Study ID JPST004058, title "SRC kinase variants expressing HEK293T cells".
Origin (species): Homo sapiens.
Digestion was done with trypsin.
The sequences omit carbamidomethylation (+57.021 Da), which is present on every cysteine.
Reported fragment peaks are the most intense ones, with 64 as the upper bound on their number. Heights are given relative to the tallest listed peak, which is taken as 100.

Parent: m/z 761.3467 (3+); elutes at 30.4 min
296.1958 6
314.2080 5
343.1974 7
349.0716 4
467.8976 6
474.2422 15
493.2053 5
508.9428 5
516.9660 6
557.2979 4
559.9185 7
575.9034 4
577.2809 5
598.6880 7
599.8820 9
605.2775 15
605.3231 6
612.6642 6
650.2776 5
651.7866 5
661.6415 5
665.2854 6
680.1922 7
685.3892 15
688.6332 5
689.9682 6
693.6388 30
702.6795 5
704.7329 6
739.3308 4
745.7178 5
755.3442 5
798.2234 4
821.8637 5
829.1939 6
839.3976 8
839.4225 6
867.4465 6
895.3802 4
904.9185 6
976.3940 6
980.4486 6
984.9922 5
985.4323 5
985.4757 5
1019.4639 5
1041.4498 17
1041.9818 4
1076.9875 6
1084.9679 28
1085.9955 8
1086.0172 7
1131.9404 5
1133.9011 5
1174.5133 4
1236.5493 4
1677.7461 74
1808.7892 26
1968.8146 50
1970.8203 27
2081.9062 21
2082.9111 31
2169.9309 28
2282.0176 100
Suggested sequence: ISLCMPESQQQNT[Phospho]PPKSEK (near certain)
Formula: C91H153N26O36PS2 | Precursor error: +2.8 ppm | Matched intensity: 59% | Protein: Probable JmjC domain-containing histone demethylation protein 2C (JMJD1C, Q15652) | Residues: 1966-1984 | Observed mass: 2281.018 Da | Order taken from the database: P6-Q9, N12-T13, P14-K19
Fragment assignments:
296.1958 6 b3-H2O
314.2080 5 b3
343.1974 7 y6++
349.0716 4 none
467.8976 6 none
474.2422 15 b4
493.2053 5 none
508.9428 5 none
516.9660 6 none
557.2979 4 none
559.9185 7 none
575.9034 4 none
577.2809 5 a5
598.6880 7 none
599.8820 9 none
605.2775 15 b5
605.3231 6 none
612.6642 6 none
650.2776 5 none
651.7866 5 none
661.6415 5 none
665.2854 6 none
680.1922 7 none
685.3892 15 y6
688.6332 5 none
689.9682 6 none
693.6388 30 none
702.6795 5 none
704.7329 6 none
739.3308 4 none
745.7178 5 none
755.3442 5 parent-H2O+++
798.2234 4 none
821.8637 5 none
829.1939 6 none
839.3976 8 none
839.4225 6 none
867.4465 6 none
895.3802 4 none
904.9185 6 none
976.3940 6 y16-NH3++
980.4486 6 y8
984.9922 5 none
985.4323 5 none
985.4757 5 none
1019.4639 5 b18-H3PO4++
1041.4498 17 y17++
1041.9818 4 none
1076.9875 6 none
1084.9679 28 y18++
1085.9955 8 none
1086.0172 7 none
1131.9404 5 none
1133.9011 5 none
1174.5133 4 b10
1236.5493 4 y10
1677.7461 74 y14
1808.7892 26 y15
1968.8146 50 y16
1970.8203 27 none
2081.9062 21 y17
2082.9111 31 y17 13C
2169.9309 28 none
2282.0176 100 parent